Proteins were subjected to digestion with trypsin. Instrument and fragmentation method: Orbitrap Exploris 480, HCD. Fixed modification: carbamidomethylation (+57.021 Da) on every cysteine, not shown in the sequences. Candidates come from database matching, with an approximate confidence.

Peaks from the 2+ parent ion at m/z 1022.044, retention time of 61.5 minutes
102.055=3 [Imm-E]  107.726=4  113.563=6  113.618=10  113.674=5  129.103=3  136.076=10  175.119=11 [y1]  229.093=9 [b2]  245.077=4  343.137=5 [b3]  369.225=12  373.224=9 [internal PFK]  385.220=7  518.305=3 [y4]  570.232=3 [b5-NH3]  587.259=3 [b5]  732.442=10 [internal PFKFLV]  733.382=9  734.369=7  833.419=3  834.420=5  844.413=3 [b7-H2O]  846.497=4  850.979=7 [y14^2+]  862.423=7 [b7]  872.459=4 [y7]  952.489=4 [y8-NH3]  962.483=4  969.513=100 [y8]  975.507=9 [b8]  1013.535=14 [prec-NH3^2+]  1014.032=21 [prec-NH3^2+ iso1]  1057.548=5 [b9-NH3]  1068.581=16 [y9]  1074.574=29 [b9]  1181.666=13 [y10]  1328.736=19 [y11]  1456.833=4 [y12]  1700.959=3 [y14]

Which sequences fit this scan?
NNNPFKFLVPPQESQKR, confident, 99%